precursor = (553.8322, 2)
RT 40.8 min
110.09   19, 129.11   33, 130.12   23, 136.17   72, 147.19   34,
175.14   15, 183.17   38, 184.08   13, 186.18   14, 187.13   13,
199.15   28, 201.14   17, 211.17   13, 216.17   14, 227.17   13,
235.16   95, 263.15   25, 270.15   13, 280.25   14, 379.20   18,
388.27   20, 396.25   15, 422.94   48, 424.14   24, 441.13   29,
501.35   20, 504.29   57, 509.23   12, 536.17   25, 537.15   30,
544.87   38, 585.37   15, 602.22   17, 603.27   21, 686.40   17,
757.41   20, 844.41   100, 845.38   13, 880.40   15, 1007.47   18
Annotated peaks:
147.19	y1
388.27	y4
501.35	y5
686.40	y6
757.41	y7
379.20	y7²⁺
844.41	y8
422.94	y8²⁺
1007.47	y9
504.29	y9²⁺
263.15	b2
129.11	y1-H2O
235.16	a2
544.87	precursor-H2O²⁺
136.17	immonium Y
845.38	y8 M+1
Call: VYSAK(+57.02)IAGIK (fairly high)
Formula: C51H87N13O14
Calculated monoisotopic mass: 1105.6495 Da
Cleavages seen: 7 of 9
Observed mass: 1105.650 Da
Order taken from the database: A7-I9

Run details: Digestion enzyme: trypsin. Note that the instrument was Orbitrap Fusion Lumos. Fragment m/z values are accurate only to about 0.5.